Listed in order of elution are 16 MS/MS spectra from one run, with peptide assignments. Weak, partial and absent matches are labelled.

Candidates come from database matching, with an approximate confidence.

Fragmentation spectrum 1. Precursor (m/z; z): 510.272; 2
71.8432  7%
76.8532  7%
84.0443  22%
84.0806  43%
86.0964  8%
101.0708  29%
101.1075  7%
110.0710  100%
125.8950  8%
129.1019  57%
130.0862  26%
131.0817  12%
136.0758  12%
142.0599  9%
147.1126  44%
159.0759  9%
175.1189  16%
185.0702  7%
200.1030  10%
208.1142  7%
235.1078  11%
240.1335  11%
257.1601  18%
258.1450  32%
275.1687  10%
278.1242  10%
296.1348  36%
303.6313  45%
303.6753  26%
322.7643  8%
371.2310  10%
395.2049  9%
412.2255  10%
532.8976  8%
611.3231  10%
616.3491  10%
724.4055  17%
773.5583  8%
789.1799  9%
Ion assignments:
- 147.11: y1
- 275.17: y2
- 412.23: y3
- 611.32: y5
- 724.41: y6
- 159.08: b2
- 296.13: b3
- 129.10: y1-18
- 130.09: y1-17
- 257.16: y2-18
- 258.15: y2-17
- 395.20: y3-17
- 278.12: b3-18
- 131.08: a2
- 200.10: internal-QA
- 84.04: imm. Q-17
- 84.08: imm. K-17
- 86.10: imm. L/I
- 101.07: imm. Q
- 101.11: imm. K
- 110.07: imm. H
Rank 1: SAHLQAHQK [99%]
Elemental formula: C43H70N16O13
Backbone bonds with an ion: 6 of 8
Precursor neutral mass: 1018.529 Da

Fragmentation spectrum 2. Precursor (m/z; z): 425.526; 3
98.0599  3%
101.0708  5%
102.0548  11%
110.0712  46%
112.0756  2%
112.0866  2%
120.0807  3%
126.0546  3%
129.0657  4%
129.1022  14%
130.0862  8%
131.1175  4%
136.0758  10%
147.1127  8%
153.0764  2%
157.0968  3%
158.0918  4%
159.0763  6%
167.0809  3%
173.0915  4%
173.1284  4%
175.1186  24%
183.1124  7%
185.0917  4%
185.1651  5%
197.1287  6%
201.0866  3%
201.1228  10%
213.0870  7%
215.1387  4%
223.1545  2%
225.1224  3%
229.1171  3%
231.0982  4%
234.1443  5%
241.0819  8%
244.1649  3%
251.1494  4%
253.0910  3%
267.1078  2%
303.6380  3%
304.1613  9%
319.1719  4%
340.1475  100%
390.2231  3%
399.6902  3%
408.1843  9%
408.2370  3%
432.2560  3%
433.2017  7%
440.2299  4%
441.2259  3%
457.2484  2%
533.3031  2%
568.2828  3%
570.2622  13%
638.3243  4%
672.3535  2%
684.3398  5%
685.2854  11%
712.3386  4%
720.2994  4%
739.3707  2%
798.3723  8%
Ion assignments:
- 175.12: y1
- 304.16: y2
- 433.20: y3
- 570.26: y4
- 685.29: y5
- 798.37: y6
- 399.69: y6^2
- 158.09: y1-17
- 185.09: b2-64
- 102.05: imm. E
- 110.07: imm. H
- 112.09: imm. R-17
Rank 1: M[Oxidation]TEVLDHEER [99%]
Elemental formula: C51H83N15O21S
Backbone bonds with an ion: 6 of 9
Organism: Homo sapiens
Precursor neutral mass: 1273.556 Da

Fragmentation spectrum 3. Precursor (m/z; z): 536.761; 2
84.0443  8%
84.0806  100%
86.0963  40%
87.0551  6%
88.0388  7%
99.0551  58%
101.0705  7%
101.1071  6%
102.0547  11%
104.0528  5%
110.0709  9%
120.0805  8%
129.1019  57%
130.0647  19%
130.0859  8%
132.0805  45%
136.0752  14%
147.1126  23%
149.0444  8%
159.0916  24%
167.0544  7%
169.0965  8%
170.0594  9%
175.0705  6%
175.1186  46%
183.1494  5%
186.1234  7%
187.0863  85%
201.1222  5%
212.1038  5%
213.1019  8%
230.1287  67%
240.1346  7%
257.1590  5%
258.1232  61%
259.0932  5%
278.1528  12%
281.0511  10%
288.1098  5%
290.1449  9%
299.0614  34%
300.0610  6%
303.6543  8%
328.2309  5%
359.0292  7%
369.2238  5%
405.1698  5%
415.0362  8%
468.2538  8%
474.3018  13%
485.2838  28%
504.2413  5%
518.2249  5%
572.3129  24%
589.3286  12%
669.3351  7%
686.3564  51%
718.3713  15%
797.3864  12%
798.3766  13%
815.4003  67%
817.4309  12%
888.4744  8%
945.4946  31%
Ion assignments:
- 175.12: y1
- 485.28: y4
- 572.31: y5
- 686.36: y6
- 815.40: y7
- 258.12: b2
- 257.16: y2-17
- 468.25: y4-17
- 669.34: y6-17
- 797.39: y7-18
- 798.38: y7-17
- 230.13: a2
- 84.04: imm. E-18
- 87.06: imm. N
- 102.05: imm. E
- 159.09: imm. W
Rank 1: AWENSPNVR [99%]
Elemental formula: C46H69N15O15
Backbone bonds with an ion: 5 of 8
Organism: Homo sapiens
Precursor neutral mass: 1071.507 Da

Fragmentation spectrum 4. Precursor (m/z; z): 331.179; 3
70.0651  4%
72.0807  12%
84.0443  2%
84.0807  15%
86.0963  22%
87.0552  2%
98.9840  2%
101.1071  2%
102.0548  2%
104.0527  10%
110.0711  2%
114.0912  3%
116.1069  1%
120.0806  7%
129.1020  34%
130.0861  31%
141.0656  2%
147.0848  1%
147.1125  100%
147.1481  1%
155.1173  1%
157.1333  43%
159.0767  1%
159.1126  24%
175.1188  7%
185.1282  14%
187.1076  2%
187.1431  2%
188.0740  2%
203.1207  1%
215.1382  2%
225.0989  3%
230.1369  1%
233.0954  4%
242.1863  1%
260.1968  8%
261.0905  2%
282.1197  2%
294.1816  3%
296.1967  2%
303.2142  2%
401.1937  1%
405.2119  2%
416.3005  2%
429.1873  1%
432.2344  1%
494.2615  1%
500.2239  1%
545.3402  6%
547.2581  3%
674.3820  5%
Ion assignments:
- 175.12: y1
- 303.21: y2
- 416.30: y3
- 545.34: y4
- 674.38: y5
- 187.11: b2
- 159.11: a2
- 72.08: imm. V
- 84.04: imm. E-18
- 84.08: imm. K-17
- 86.10: imm. L/I
- 101.11: imm. K
- 102.05: imm. E
- 104.05: imm. M
Rank 1: SVMEELKR [90%]
Elemental formula: C41H74N12O14S
Backbone bonds with an ion: 6 of 7
Precursor neutral mass: 990.515 Da
Probable co-eluting peptide: SHGFAAEFK, 3+, precursor 331.83. Ions: y1 147.11, b2 225.10, b3 282.12, y2 294.18, b4 429.19, y4 494.26, b5 500.22

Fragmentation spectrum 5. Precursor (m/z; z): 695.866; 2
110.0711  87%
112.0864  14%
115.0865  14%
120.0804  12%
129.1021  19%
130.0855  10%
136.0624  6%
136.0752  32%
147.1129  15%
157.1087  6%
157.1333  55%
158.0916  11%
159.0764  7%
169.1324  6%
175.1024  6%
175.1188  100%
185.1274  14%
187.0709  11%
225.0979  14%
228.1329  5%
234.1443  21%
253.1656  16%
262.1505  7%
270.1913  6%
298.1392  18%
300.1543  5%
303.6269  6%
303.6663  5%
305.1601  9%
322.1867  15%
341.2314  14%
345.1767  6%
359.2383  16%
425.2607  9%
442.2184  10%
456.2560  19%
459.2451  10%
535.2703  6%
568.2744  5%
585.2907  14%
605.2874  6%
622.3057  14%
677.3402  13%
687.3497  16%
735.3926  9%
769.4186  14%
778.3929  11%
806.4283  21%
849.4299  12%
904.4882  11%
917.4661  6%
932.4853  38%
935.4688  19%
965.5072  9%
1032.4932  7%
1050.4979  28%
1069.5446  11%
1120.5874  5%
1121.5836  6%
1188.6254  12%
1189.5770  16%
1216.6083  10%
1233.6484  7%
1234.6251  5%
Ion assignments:
- 175.12: y1
- 322.19: y2
- 459.25: y3
- 622.31: y4
- 735.39: y5
- 806.43: y6
- 935.47: y7
- 1050.50: y8
- 185.13: b2
- 341.23: b3
- 456.26: b4
- 769.42: b7
- 932.49: b8
- 1069.54: b9
- 535.27: b9^2
- 1216.61: b10
- 157.11: y1-18
- 158.09: y1-17
- 305.16: y2-17
- 442.22: y3-17
- 605.29: y4-17
- 917.47: y7-18
- 1032.49: y8-18
- 1189.58: y9-17
- 568.27: b5-17
- 157.13: a2
- 904.49: a8
- 687.35: prec-17^2
- 270.19: internal-IR
- 110.07: imm. H
- 112.09: imm. R-17
- 120.08: imm. F
- 136.08: imm. Y
Rank 1: AIRDEAIYHFR [99%]
Elemental formula: C63H95N19O17
Backbone bonds with an ion: 9 of 10
Organism: Homo sapiens
Precursor neutral mass: 1389.717 Da
Probable co-eluting peptide: DALNQATSQVESK, 2+, precursor 695.84. Ions: y1 147.11, b2 187.07, y2 234.14, b3 300.15, y6 677.34, y7 778.39, y8 849.43

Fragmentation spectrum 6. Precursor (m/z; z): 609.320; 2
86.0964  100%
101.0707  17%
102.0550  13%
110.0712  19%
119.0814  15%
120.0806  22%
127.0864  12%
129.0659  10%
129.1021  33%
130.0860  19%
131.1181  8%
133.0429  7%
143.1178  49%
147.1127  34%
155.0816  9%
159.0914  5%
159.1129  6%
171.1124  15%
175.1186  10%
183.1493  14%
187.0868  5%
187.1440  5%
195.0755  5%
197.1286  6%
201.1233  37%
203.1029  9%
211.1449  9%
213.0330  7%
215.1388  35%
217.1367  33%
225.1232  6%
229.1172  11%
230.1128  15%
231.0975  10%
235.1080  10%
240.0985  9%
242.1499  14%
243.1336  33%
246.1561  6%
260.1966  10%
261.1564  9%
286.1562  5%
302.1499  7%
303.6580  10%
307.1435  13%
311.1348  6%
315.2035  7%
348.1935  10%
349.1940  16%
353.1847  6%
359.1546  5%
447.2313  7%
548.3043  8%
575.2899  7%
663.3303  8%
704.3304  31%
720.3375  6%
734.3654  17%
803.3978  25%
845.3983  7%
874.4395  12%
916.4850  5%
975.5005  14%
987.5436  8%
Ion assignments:
- 147.11: y1
- 261.16: y2
- 548.30: y5
- 663.33: y6
- 734.37: y7
- 975.50: y9
- 243.13: b2
- 129.10: y1-18
- 130.09: y1-17
- 845.40: y8-17
- 225.12: b2-18
- 215.14: a2
- 86.10: imm. L/I
- 101.07: imm. Q
- 102.06: imm. E
Rank 1: LELQADSSLNK [99%]
Elemental formula: C51H88N14O20
Backbone bonds with an ion: 6 of 10
Organism: Homo sapiens
Precursor neutral mass: 1216.625 Da

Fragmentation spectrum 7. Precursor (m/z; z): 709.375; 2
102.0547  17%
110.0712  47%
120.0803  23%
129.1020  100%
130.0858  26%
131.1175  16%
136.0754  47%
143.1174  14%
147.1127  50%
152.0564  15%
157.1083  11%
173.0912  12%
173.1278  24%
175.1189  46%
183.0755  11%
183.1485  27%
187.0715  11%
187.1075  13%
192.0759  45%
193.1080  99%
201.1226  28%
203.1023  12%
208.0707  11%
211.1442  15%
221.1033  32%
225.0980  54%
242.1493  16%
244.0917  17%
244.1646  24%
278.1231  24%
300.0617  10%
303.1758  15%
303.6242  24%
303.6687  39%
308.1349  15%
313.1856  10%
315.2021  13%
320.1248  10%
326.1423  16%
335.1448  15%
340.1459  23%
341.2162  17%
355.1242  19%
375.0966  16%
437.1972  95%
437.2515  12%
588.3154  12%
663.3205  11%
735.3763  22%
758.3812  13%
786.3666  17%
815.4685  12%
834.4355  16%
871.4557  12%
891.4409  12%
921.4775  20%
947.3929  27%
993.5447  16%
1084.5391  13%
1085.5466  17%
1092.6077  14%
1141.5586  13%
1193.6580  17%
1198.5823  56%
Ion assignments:
- 175.12: y1
- 303.18: y2
- 993.54: y8
- 1092.61: y9
- 1193.66: y10
- 225.10: b2
- 326.14: b3
- 157.11: y1-18
- 588.32: y10-18^2
- 308.13: b3-18
- 102.05: imm. E
- 110.07: imm. H
- 120.08: imm. F
Rank 1: SHTVFTVTLEQR [90%]
Elemental formula: C62H100N18O20
Backbone bonds with an ion: 5 of 11
Organism: Homo sapiens
Precursor neutral mass: 1416.735 Da

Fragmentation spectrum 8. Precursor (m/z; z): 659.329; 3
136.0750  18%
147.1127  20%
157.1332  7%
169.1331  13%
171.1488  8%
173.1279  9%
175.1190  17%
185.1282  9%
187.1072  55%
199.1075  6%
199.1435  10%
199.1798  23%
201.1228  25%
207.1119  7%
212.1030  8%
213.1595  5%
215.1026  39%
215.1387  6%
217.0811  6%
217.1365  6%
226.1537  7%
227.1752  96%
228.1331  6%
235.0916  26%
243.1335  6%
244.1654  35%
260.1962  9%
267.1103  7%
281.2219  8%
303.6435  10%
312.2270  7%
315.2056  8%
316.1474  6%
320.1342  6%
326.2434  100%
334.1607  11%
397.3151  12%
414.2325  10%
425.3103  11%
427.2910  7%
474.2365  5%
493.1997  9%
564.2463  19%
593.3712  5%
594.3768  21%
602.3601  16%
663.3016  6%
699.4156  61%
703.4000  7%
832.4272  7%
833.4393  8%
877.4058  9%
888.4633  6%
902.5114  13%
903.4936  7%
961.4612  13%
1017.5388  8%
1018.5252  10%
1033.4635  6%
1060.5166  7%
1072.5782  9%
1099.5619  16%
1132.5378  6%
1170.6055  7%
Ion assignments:
- 175.12: y1
- 602.36: y5
- 699.42: y6
- 1170.61: y11
- 215.10: b2
- 877.41: b8
- 187.11: a2
Rank 1: DVVPEHEAPSSEPSLNLR [90%]
Elemental formula: C84H134N24O31
Backbone bonds with an ion: 6 of 17
Precursor neutral mass: 1974.965 Da

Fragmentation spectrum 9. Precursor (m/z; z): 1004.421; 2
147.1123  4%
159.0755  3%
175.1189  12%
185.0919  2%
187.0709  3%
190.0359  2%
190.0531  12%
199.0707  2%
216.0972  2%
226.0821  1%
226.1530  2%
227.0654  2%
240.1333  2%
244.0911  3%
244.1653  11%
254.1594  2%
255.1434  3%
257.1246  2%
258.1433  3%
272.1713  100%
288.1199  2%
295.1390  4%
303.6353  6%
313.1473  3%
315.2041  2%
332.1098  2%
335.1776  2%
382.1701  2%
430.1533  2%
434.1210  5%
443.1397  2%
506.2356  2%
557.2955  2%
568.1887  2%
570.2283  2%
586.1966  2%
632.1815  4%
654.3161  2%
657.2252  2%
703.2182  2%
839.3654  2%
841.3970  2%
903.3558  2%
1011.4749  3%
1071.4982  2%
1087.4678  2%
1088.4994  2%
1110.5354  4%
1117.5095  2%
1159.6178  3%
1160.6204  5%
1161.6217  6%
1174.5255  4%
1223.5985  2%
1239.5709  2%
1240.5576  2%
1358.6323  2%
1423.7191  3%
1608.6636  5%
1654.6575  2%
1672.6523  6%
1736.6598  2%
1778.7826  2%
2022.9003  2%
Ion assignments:
- 175.12: y1
- 272.17: y2
- 557.30: y5
- 841.40: y7
- 1117.51: y9
- 1174.53: y10
- 1358.63: y12
- 190.05: b1
- 434.12: b3
- 1736.66: b15
- 254.16: y2-18
- 255.14: y2-17
- 1110.54: y10-64
- 586.20: b5-64
- 632.18: b5-18
- 703.22: b6-18
- 288.12: internal-SEA
- 332.11: internal-EDS
Rank 1: [Acetyl]-M[Oxidation]EDSEALGFEHM[Oxidation]GLDPR [99%]
Elemental formula: C83H126N22O32S2
Backbone bonds with an ion: 9 of 16
Organism: Homo sapiens
Precursor neutral mass: 2006.827 Da

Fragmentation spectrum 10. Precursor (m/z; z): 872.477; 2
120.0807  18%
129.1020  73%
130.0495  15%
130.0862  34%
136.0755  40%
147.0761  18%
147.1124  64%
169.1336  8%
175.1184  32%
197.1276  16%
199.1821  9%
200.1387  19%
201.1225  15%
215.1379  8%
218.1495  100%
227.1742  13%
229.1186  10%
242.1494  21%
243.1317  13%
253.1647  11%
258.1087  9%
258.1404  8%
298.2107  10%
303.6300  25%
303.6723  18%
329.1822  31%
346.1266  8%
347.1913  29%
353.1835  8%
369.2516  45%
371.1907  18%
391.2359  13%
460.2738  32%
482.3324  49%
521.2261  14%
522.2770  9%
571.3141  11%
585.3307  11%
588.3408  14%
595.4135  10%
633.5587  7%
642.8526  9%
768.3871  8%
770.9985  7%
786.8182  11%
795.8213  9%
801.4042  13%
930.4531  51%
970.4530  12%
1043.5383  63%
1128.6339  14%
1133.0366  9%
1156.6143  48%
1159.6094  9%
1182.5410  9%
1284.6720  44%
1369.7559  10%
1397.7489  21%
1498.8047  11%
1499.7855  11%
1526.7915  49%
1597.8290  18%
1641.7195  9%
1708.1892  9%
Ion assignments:
- 147.11: y1
- 218.15: y2
- 347.19: y3
- 460.27: y4
- 588.34: y5
- 1159.61: y10
- 585.33: b5
- 801.40: b7
- 930.45: b8
- 1043.54: b9
- 522.28: b9^2
- 1156.61: b10
- 1284.67: b11
- 642.85: b11^2
- 1397.75: b12
- 1526.79: b13
- 1597.83: b14
- 129.10: y1-18
- 130.09: y1-17
- 200.14: y2-18
- 201.12: y2-17
- 329.18: y3-18
- 571.31: y5-17
- 253.16: b2-17
- 1369.76: a12
- 1498.80: a13
- 215.14: internal-EL-28
- 227.17: internal-LL
- 242.15: internal-LQ
- 243.13: internal-EL
- 371.19: internal-QLE
Rank 1: IRESVSEELLQLEAK [99%]
Elemental formula: C75H130N20O27
Backbone bonds with an ion: 9 of 14
Organism: Homo sapiens
Precursor neutral mass: 1742.939 Da

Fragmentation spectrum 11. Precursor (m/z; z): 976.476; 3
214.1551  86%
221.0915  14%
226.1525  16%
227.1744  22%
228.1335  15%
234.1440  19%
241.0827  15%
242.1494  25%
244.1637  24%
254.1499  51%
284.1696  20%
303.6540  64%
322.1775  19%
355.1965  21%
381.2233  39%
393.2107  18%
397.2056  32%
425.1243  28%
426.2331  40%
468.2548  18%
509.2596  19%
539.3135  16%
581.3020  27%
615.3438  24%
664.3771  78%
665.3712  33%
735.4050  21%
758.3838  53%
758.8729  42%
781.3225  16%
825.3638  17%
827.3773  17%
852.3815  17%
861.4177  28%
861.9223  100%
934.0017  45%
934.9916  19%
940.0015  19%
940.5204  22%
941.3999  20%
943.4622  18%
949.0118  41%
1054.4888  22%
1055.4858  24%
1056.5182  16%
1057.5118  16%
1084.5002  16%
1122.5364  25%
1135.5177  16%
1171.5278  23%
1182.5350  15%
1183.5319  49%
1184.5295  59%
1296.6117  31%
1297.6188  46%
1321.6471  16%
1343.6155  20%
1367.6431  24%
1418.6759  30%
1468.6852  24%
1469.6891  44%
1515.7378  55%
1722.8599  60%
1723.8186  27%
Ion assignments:
- 284.17: y2
- 381.22: y3
- 468.25: y4
- 664.38: y6
- 735.41: y7
- 1122.54: y10
- 1321.65: y12
- 1418.68: y13
- 1515.74: y14
- 758.38: y14^2
- 943.46: y18^2
- 1343.62: y26^2
- 242.15: b2
- 322.18: b3-17
- 393.21: b4-17
- 214.16: a2
- 355.20: internal-APVS
- 397.21: internal-PALD
Rank 1: QLPALDGSLM[Oxidation]GPESPPAQEEEAPVSPHK [90%]
Elemental formula: C126H199N33O45S
Backbone bonds with an ion: 11 of 27
Organism: Homo sapiens
Precursor neutral mass: 2926.406 Da

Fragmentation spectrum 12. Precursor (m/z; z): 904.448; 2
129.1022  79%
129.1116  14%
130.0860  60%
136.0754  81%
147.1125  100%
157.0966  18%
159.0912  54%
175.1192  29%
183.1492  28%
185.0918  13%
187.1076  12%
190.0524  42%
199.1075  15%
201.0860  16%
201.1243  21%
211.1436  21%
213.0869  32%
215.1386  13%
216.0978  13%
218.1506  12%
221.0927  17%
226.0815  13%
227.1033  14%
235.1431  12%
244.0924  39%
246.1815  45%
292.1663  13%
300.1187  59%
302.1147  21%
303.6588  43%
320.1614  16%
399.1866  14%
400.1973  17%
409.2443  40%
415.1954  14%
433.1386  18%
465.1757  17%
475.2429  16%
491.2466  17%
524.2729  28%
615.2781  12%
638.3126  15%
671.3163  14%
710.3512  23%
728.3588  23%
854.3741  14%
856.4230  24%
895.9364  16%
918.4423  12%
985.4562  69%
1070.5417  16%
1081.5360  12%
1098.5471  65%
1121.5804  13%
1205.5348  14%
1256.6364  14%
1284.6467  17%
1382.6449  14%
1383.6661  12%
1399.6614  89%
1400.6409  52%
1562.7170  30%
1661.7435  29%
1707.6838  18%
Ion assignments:
- 147.11: y1
- 246.18: y2
- 409.24: y3
- 524.27: y4
- 710.35: y5
- 400.20: b3
- 615.28: b5
- 728.36: b6
- 856.42: b7
- 985.46: b8
- 1098.55: b9
- 1284.65: b10
- 1399.66: b11
- 1562.72: b12
- 129.10: y1-18
- 130.09: y1-17
- 1081.54: b9-17
- 1382.64: b11-17
- 129.11: a1
- 1256.64: a10
- 895.94: prec-17^2
- 201.12: internal-SL
- 216.10: internal-QS
- 226.08: internal-NE-18
- 244.09: internal-NE
- 302.11: internal-WD
- 415.20: internal-IWD
- 465.18: internal-WDY
- 136.08: imm. Y
- 159.09: imm. W
Rank 1: RNEQSLQEIWDYVK [99%]
Elemental formula: C80H122N22O26
Backbone bonds with an ion: 10 of 13
Organism: Homo sapiens
Precursor neutral mass: 1806.881 Da

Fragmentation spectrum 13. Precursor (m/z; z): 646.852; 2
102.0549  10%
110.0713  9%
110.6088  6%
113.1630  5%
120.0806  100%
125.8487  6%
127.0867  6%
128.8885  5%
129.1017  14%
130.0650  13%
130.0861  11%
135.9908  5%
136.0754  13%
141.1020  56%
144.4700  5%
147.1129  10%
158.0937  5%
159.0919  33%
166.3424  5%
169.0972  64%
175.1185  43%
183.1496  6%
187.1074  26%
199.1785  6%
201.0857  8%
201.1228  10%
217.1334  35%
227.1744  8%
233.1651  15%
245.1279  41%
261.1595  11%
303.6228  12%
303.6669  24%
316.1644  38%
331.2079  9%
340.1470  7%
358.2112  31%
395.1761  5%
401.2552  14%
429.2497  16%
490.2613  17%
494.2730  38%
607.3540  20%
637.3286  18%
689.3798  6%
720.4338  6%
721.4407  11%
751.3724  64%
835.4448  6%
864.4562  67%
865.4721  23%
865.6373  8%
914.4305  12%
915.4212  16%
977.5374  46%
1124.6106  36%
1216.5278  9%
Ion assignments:
- 175.12: y1
- 490.26: y4
- 637.33: y5
- 751.37: y6
- 864.46: y7
- 977.54: y8
- 1124.61: y9
- 169.10: b2
- 316.16: b3
- 429.25: b4
- 158.09: y1-17
- 141.10: a2
- 401.26: a4
- 187.11: internal-SV
- 199.18: internal-LL-28
- 217.13: internal-PF-28
- 227.17: internal-LL
- 233.17: internal-FL-28
- 245.13: internal-PF
- 261.16: internal-FL
- 358.21: internal-PFL
- 102.05: imm. E
- 120.08: imm. F
Rank 1: APFLLNFSVER [99%]
Elemental formula: C61H93N15O16
Backbone bonds with an ion: 7 of 10
Organism: Homo sapiens
Precursor neutral mass: 1291.689 Da

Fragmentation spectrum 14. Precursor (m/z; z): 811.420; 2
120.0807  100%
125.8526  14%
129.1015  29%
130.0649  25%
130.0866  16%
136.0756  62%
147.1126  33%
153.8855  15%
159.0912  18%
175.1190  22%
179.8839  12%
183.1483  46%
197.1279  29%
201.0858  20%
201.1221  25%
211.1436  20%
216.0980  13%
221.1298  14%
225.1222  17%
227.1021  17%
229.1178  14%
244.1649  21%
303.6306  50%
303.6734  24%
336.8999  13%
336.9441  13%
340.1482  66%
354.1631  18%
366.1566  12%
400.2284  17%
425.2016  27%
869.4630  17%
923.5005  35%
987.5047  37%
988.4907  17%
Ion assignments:
- 147.11: y1
- 244.16: y2
- 987.50: y9
- 225.12: b2
- 354.16: b3
- 425.20: b4
- 129.10: y1-18
- 130.09: y1-17
- 923.50: y9-64
- 197.13: a2
Rank 1: [Gln->pyro-Glu]-QLEAPLPPMM[Oxidation]ASLPK [45%]; alternatively [Gln->pyro-Glu]-QLEAPLPPM[Oxidation]MASLPK [45%]
Organism: Homo sapiens
Precursor neutral mass: 1620.825 Da

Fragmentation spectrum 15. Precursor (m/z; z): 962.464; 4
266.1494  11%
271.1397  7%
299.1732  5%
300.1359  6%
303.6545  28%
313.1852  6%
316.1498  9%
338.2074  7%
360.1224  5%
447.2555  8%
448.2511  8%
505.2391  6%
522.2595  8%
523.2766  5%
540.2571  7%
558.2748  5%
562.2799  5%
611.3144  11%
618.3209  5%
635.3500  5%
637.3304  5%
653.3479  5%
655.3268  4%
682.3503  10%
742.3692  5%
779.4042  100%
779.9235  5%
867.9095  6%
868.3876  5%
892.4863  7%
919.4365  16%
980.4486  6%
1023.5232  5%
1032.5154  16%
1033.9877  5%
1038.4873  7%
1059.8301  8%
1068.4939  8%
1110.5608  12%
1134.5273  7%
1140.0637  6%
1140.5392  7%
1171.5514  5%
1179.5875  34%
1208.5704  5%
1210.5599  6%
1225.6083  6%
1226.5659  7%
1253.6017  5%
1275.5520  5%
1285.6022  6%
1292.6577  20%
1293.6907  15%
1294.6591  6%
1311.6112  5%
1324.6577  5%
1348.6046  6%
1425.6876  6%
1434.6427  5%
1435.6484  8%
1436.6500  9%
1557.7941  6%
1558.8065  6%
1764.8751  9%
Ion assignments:
- 448.25: y4
- 611.31: y5
- 682.35: y6
- 779.40: y7
- 892.49: y8
- 1023.52: y9
- 1110.56: y10
- 1324.66: y12
- 1425.69: y13
- 1764.88: y16
- 558.27: b5
- 1208.57: y11-17
- 338.21: b3-18
- 653.35: b6-18
- 316.15: internal-LDS
- 360.12: internal-PM[Oxidation]D
- 655.33: internal-PELTVD
Rank 1: ELLDSLPM[Oxidation]DAYTHGC[Carbamidomethyl]ILHPELTVDSMIPAYATTR [90%]
Elemental formula: C168H264N42O55S3
Backbone bonds with an ion: 11 of 33
Organism: Homo sapiens
Precursor neutral mass: 3845.827 Da

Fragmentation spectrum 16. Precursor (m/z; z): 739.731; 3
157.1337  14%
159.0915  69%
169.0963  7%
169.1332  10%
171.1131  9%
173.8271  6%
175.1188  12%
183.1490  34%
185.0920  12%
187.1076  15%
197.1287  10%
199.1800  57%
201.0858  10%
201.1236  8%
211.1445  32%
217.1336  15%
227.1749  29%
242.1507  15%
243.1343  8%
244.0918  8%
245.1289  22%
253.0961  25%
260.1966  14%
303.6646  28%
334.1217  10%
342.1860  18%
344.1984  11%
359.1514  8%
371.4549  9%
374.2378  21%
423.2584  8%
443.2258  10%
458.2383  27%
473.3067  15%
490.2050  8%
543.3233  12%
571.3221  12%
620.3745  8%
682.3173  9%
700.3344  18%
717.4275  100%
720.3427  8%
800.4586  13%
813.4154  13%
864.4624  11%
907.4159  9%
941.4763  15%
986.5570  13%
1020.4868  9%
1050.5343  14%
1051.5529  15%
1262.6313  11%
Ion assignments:
- 260.20: y2
- 374.24: y3
- 473.31: y4
- 620.37: y5
- 717.43: y6
- 864.46: y7
- 1050.53: y8
- 227.17: b2
- 800.46: y7-64
- 199.18: a2
- 342.19: internal-PLM
- 344.20: internal-PFV
- 458.24: internal-PFVN
- 571.32: internal-PFVNI
- 700.33: internal-PLMTEQ
- 159.09: imm. W
Rank 1: LLPLMTEQLQWM[Oxidation]PFVNIK [90%]
Elemental formula: C104H165N23O26S2
Backbone bonds with an ion: 8 of 17
Organism: Homo sapiens
Precursor neutral mass: 2216.171 Da

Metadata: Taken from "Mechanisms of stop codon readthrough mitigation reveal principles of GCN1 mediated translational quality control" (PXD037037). The study's record names Caenorhabditis elegans and Homo sapiens. Protease used: trypsin. Mass spectrometer: Q Exactive HF. Fragmentation method: HCD.